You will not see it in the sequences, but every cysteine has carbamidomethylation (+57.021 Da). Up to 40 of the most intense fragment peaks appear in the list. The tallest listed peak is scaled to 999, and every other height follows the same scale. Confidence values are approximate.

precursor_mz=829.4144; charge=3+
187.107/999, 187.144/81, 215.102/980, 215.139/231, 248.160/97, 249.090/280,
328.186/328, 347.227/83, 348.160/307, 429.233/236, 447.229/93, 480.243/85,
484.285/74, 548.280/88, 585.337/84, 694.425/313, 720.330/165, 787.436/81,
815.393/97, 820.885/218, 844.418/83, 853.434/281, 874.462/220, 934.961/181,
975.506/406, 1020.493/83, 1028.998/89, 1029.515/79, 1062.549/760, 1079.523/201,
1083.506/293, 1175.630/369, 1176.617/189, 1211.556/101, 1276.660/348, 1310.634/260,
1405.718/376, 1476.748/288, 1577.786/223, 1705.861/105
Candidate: TGTLTTNRMTVVQSYLGDTHYK 0.90
Formula: C107H172N30O36S
Theoretical neutral mass: 2485.2271 Da
Precursor error: -2.3 ppm
Matched intensity: 15%
Bond coverage: 6 of 21
Protein: Calcium-transporting ATPase (Atp2b3, Q0VF55)
Location: 475-496
Neutral mass: 2485.221 Da
Order not shown by the fragments: T1-V11, S14-L16, G17-D18, H20-K22
Annotated peaks:
187.107/999 ?, 187.144/81 ?, 215.102/980 ?, 215.139/231 ?, 248.160/97 ?, 249.090/280 ?,
328.186/328 ?, 347.227/83 ?, 348.160/307 ?, 429.233/236 ?, 447.229/93 y3, 480.243/85 b9-17^2,
484.285/74 ?, 548.280/88 y4, 585.337/84 ?, 694.425/313 ?, 720.330/165 y6, 787.436/81 ?,
815.393/97 y7-18, 820.885/218 ?, 844.418/83 ?, 853.434/281 ?, 874.462/220 ?, 934.961/181 ?,
975.506/406 ?, 1020.493/83 b19^2, 1028.998/89 ?, 1029.515/79 ?, 1062.549/760 ?, 1079.523/201 ?,
1083.506/293 y9, 1175.630/369 ?, 1176.617/189 b11, 1211.556/101 y10, 1276.660/348 ?, 1310.634/260 y11,
1405.718/376 ?, 1476.748/288 ?, 1577.786/223 ?, 1705.861/105 ?
Likely co-fragmented peptide: DVLTSTYGATAETLSTSTTTHVTK (3+, m/z 829.08): b2 215.102, y2 248.160, b3 328.186, y3 347.227, b4 429.233, y4 484.285, y5 585.337, y8 874.462, y9 975.506, y12 1276.660, y13 1405.718, y14 1476.748, y15 1577.786, y17 1705.861

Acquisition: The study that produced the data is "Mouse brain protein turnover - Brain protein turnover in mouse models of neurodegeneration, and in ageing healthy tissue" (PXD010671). The biological source of the sample is Mus musculus. Sample details: medium: heavy lysine (13C6-lysine) diet. The enzyme used for digestion was trypsin. Fragmentation by HCD; spectra measured on Q Exactive.